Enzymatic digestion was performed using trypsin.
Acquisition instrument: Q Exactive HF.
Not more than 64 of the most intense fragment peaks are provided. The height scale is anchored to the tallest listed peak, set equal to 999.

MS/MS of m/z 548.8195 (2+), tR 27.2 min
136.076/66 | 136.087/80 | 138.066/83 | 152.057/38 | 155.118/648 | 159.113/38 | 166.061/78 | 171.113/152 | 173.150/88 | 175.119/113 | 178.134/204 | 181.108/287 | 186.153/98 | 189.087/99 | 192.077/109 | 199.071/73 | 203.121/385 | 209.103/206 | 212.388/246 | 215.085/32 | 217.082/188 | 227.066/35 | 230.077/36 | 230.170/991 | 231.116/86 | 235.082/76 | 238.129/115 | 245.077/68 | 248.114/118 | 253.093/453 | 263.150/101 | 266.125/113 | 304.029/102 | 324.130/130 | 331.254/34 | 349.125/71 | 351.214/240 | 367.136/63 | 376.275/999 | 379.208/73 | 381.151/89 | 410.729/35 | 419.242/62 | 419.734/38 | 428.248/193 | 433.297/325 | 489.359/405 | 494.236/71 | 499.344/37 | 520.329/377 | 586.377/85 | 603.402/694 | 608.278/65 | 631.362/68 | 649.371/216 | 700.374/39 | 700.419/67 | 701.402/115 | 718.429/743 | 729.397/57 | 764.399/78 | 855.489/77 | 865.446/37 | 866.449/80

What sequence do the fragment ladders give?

The precursor ion (m/z 548.8195, charge 2+) has a neutral mass of 1095.624 Da.

y ions in order from the C-terminus, measured from water plus a proton (19.018):
y1 376.275: +357.257 = K(+229.16)
y2 489.359: +113.084 = L/I
y3 603.402: +114.043 = N
y4 718.429: +115.027 = D
y5 855.489: +137.060 = H
Whole peptide (MH+) minus the last y ion: 241.14 = perhaps L/I + Q (order unknown)

Reading the b ions from the N-terminus, with a proton (1.007) as the start:
b2 171.113: +170.106 = perhaps A + V, or G + L/I (order unknown)
b4 379.208: +208.095 = perhaps A + H (order unknown)
b5 494.236: +115.028 = D
b6 608.278: +114.042 = N
The whole peptide (MH+ - H2O) lies 470.34 above the last b ion, matching perhaps K(+229.16) + L/I (order unknown)

The complement of y 855.489 lies 71.04 from b 171.113: A

What the steps support is {170.106}AHDNLK[TMT6plex]; they leave the rest open. I and L are not distinguished.

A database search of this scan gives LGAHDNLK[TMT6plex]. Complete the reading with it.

LG accounts for the 170.106 gap (calc. 170.106).
The peptide's calculated mass is 1095.624 Da.

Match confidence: 99%
Peaks accounted for: 171.11 [b2]; 230.17 [intact tag]; 266.13 [int(GAH)]; 324.13 [int(AHD)]; 351.21 [a4]; 367.14 [int(HDN)]; 376.28 [y1]; 379.21 [b4]; 381.15 [int(GAHD)]; 419.24 [y5-H2O^2]; 419.73 [y5-NH3^2]; 428.25 [y5^2]; 489.36 [y2]; 494.24 [b5]; 586.38 [y3-NH3]; 603.40 [y3]; 608.28 [b6]; 700.42 [y4-H2O]; 701.40 [y4-NH3]; 718.43 [y4]; 855.49 [y5]